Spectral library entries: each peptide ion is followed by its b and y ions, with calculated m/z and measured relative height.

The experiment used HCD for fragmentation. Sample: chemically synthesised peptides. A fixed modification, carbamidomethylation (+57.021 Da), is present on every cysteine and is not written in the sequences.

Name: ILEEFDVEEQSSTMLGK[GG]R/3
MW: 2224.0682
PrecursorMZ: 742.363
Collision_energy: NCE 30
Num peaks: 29
175.119 33 y_1
227.175 89 b_2
356.218 19 b_3
359.705 3 y_5 2+
417.257 11 y_2
474.278 100 y_3
485.261 10 b_4
561.290 5 y_9 2+
587.362 77 y_4
625.812 8 y_10 2+
632.329 7 b_5
690.333 5 y_11 2+
718.403 52 y_5
739.867 6 y_12 2+
747.356 15 b_6
797.380 12 y_13 2+
819.451 56 y_6
846.424 16 b_7
870.915 15 y_14 2+
906.483 55 y_7
935.436 10 y_15 2+
975.467 17 b_8
993.515 83 y_8
1056.499 8 y_17 2+
1121.573 41 y_9
1232.568 6 b_10
1250.616 28 y_10
1379.658 29 y_11
1478.727 7 y_12

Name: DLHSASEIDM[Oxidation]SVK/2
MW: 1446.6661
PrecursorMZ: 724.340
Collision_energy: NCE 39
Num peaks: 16
147.113 60 y_1
229.118 11 b_2
246.181 23 y_2
333.213 31 y_3
366.177 100 b_3
453.209 22 b_4
480.249 20 y_4
524.246 14 b_5
595.276 10 y_5
610.285 6 y_11 2+
611.278 11 b_6
740.321 32 b_7
853.405 10 b_8
968.432 17 b_9
995.471 7 y_9
1082.503 20 y_10

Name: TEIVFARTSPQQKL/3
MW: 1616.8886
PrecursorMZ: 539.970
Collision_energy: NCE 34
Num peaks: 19
132.102 7 y_1
231.098 100 b_2
260.197 28 y_2
344.182 12 b_3
388.255 5 y_3
443.250 2 b_4
503.272 1 b_9 2+
514.796 5 y_9 2+
588.330 23 y_10 2+
613.367 6 y_5
637.864 30 y_11 2+
694.406 22 y_12 2+
758.928 4 y_13 2+
801.446 1 y_7
957.548 1 y_8
1028.585 3 y_9
1175.653 8 y_10
1230.648 1 b_11
1274.722 1 y_11

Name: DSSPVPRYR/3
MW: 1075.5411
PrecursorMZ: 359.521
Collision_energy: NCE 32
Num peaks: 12
175.119 100 y_1
203.066 6 b_2
247.645 1 y_3 2+
296.172 39 y_4 2+
338.182 6 y_2
345.706 17 y_5 2+
394.232 65 y_6 2+
437.748 33 y_7 2+
481.264 10 y_8 2+
494.283 1 y_3
591.336 31 y_4
690.405 4 y_5

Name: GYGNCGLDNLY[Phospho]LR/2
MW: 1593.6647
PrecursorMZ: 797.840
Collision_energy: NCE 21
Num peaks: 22
175.119 14 y_1
221.092 10 b_2
288.203 23 y_2
392.156 17 b_4
531.233 38 y_3
552.187 20 b_5
602.265 11 y_9 2+
644.317 14 y_4
659.286 33 y_10 2+
687.797 100 y_11 2+
722.293 13 b_7
758.360 31 y_5
769.329 13 y_12 2+
837.320 13 b_8
873.387 55 y_6
986.471 13 y_7
1043.492 49 y_8
1064.447 8 b_10
1203.523 19 y_9
1307.476 7 b_11
1374.587 7 y_11
1420.560 7 b_12

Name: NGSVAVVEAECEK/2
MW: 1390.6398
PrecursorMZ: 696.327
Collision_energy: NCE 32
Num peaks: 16
147.113 8 y_1
172.072 32 b_2
259.104 30 b_3
276.155 7 y_2
358.172 6 b_4
429.209 15 b_5
436.186 30 y_3
528.278 5 b_6
565.229 18 y_4
636.266 39 y_5
765.308 40 y_6
864.377 86 y_7
963.445 56 y_8
1034.482 100 y_9
1133.551 34 y_10
1220.583 8 y_11

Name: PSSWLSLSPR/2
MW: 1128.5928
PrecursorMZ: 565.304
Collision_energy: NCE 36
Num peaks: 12
175.119 8 y_1
185.092 29 b_2
272.124 23 b_3
272.172 16 y_2
359.204 17 y_3
458.203 8 b_4
472.288 17 y_4
559.320 100 y_5
672.404 87 y_6
858.483 44 y_7
945.515 81 y_8
1032.547 93 y_9

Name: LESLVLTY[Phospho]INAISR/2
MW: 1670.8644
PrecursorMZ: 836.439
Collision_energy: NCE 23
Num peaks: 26
175.119 2 y_1
243.134 9 b_2
262.151 11 y_2
330.166 13 b_3
375.235 6 y_3
443.250 13 b_4
446.272 6 y_4
542.318 26 b_5
560.315 8 y_5
565.784 8 y_9 2+
615.318 3 y_10 2+
655.403 10 b_6
671.860 3 y_11 2+
673.399 13 y_6
715.376 5 y_12 2+
756.450 3 b_7
916.429 24 y_7
999.480 4 b_8
1017.477 57 y_8
1112.564 6 b_9
1130.561 100 y_9
1229.629 29 y_10
1297.644 3 b_11
1342.713 3 y_11
1410.728 3 b_12
1429.745 5 y_12

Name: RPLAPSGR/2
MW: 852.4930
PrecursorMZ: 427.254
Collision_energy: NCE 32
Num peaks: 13
175.119 23 y_1
208.616 1 y_4 2+
232.140 3 y_2
254.161 2 b_2
349.203 16 y_7 2+
367.245 5 b_3
416.225 20 y_4
438.282 27 b_4
487.262 22 y_5
600.346 18 y_6
622.367 8 b_6
679.389 17 b_7
697.399 100 y_7

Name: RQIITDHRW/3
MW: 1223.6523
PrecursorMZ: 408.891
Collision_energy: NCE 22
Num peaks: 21
199.629 1 b_3 2+
205.097 2 y_1
249.632 25 y_3 2+
256.171 7 b_4 2+
285.167 18 b_2
306.695 14 b_5 2+
307.146 10 y_4 2+
357.670 29 y_5 2+
361.198 7 y_2
398.251 100 b_3
414.212 6 y_6 2+
432.738 4 b_7 2+
498.257 44 y_3
510.789 8 b_8 2+
511.335 32 b_4
534.783 2 y_8 2+
612.383 5 b_5
613.284 34 y_4
714.332 82 y_5
727.410 17 b_6
827.416 6 y_6

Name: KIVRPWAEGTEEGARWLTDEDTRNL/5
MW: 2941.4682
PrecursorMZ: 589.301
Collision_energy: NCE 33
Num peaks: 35
132.102 42 y_1
242.186 9 b_2
246.145 3 y_2
252.150 3 y_4 2+
309.664 3 y_5 2+
390.748 3 b_6 2+
402.246 17 y_3
426.266 8 b_7 2+
490.787 24 b_8 2+
497.356 8 b_4
503.294 100 y_4
516.258 7 y_13 3+
519.298 29 b_9 2+
560.965 26 b_15 3+
569.822 41 b_10 2+
618.321 87 y_5
622.992 29 b_16 3+
634.343 34 b_11 2+
660.687 10 b_17 3+
694.369 12 b_18 3+
698.865 7 b_12 2+
709.855 3 y_11 2+
727.375 10 b_13 2+
732.711 10 b_19 3+
745.373 6 y_12 2+
747.363 27 y_6
773.884 27 y_13 2+
838.405 13 y_14 2+
840.944 7 b_15 2+
851.525 5 b_7
862.390 22 y_7
933.984 10 b_16 2+
980.568 6 b_8
990.526 6 b_17 2+
1037.589 5 b_9